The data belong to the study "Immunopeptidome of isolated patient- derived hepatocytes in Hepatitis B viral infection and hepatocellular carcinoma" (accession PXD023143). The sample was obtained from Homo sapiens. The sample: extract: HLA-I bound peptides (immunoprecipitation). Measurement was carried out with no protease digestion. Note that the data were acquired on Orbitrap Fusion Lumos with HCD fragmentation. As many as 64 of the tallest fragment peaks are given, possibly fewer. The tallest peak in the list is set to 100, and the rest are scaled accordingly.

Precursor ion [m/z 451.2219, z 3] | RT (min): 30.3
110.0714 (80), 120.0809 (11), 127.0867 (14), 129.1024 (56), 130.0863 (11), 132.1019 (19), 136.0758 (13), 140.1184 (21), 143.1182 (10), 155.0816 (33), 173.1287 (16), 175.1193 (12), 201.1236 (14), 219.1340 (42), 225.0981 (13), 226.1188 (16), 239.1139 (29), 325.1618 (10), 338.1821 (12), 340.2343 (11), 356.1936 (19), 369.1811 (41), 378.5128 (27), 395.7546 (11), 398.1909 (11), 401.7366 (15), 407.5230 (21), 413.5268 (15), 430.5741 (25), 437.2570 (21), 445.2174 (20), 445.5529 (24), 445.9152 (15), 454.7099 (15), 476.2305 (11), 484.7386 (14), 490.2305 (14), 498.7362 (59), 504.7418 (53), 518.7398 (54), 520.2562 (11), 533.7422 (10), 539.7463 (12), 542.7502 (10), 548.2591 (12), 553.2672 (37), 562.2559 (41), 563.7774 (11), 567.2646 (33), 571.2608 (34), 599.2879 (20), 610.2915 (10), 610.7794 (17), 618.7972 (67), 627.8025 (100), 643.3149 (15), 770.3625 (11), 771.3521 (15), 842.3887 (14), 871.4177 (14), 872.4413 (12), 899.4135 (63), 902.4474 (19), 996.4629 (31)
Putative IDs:
* PGASHNRFEHSL, very strong, 99%
PTMs: none | Elemental formula: C58H86N20O18 | Precursor error: +0.7 ppm | Intensity explained: 44% | Bonds covered: 8 of 11 | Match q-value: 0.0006 | Protein match: Deoxynucleoside triphosphate triphosphohydrolase SAMHD1 (SAMHD1, Q9Y3Z3) | Residues: 158-169 | Residues the ladder does not order: N6-E9
Fragment matches: y1 at 132.1019, y2 at 219.1340, y3 at 356.1936, y7 at 902.4474, y8^2+ at 520.2562, y9^2+ at 563.7774, y10^2+ at 599.2879, y11^2+ at 627.8025, b2 at 155.0816, b3 at 226.1188, b9 at 996.4629, b9^2+ at 498.7362, b10^2+ at 567.2646, b11^2+ at 610.7794, y2-H2O at 201.1236, y3-H2O at 338.1821, y11-H2O^2+ at 618.7972, a2 at 127.0867, parent-H2O^3+ at 445.2174, int SH at 225.0981, immonium H at 110.0714, immonium F at 120.0809, parent-H2O^3+ iso1 at 445.5529